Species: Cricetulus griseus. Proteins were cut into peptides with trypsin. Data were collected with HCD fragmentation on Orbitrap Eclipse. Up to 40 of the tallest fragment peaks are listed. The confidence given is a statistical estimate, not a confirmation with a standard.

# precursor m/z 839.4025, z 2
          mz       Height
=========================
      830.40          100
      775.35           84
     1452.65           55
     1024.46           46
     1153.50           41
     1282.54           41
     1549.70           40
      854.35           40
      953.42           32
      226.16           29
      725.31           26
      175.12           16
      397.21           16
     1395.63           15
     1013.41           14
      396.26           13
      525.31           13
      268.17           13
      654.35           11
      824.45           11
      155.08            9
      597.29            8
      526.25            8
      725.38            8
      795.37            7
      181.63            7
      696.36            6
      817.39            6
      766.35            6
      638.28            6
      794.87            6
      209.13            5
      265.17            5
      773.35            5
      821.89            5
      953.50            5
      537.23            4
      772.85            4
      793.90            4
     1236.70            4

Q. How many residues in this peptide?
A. 15 residues.

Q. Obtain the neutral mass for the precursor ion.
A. That works out to 1676.790 Da: (m/z − 1.00728) × 2.

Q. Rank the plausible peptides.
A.
1. KPGLEEAVESTC(+57.02)AMR: 99%

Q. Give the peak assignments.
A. 155.08 -> internal PG | 175.12 -> y1 | 209.13 -> b2-NH3 | 226.16 -> b2 | 265.17 -> b3-H2O | 268.17 -> internal PGL | 396.26 -> b4 | 397.21 -> internal PGLE | 525.31 -> b5 | 526.25 -> internal PGLEE | 537.23 -> y4 | 597.29 -> internal PGLEEA | 638.28 -> y5 | 654.35 -> b6 | 725.31 -> y6 | 725.38 -> b7 | 766.35 -> y14-H2O++ | 775.35 -> y14++ | 824.45 -> b8 | 830.40 -> precursor-H2O++ | 854.35 -> y7 | 953.42 -> y8 | 953.50 -> b9 | 1024.46 -> y9 | 1153.50 -> y10 | 1282.54 -> y11 | 1395.63 -> y12 | 1452.65 -> y13 | 1549.70 -> y14

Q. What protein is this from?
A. Isoleucine--tRNA ligase, mitochondrial (Iars2, A0A8C2MXZ6), residues 872 to 886; number of other genes with the same peptide: 1.